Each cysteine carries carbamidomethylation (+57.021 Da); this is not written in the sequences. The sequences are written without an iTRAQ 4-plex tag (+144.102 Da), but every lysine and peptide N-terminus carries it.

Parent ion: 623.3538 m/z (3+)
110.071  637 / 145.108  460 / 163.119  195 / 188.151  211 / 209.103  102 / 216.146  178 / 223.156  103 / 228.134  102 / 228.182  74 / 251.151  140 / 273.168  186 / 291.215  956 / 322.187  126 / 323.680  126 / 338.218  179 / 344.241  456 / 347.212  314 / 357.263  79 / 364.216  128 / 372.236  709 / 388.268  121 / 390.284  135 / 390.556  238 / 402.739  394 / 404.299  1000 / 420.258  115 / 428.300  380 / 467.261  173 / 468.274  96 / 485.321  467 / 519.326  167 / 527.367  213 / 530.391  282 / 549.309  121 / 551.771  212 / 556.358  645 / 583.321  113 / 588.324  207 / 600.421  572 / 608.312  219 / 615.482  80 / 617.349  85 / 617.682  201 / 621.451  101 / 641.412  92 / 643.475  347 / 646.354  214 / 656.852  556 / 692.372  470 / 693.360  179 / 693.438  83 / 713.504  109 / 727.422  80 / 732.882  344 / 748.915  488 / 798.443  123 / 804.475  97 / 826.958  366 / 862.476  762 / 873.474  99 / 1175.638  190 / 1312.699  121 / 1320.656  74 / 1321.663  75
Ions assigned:
110.071	imm H
145.108	cleaved tag
188.151	a1
209.103	internal AH
216.146	b1
223.156	internal HL-CO
251.151	internal HL
273.168	b2
291.215	y1
322.187	internal LAH
338.218	y4 2+
344.241	a3
347.212	b6 2+
372.236	b3
402.739	y5 2+
404.299	y2
467.261	y6 2+
468.274	b8 2+
485.321	b4
519.326	y3
556.358	b5
588.324	y8 2+
617.349	parent-H2O 3+
617.682	parent-NH3 3+
656.852	y9 2+
692.372	y10 2+
732.882	b12 2+
748.915	y11 2+
798.443	y12 2+
804.475	y5
826.958	y13 2+
1175.638	y8
1312.699	y9
Call: AGVLAHLEEERDLK
Confidence: confident
Modified residues: only the fixed ones
Chemical formula: C76[13C]6H138N22[15N]2O25
Calculated monoisotopic mass: 1867.0407 Da
Mass error: -0.6 ppm
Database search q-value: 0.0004
Observed mass: 1867.040 Da

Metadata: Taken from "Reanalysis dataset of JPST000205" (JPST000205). The sample was sourced from Homo sapiens. Digestion of the proteins employed trypsin. The instrument was LTQ Orbitrap Velos.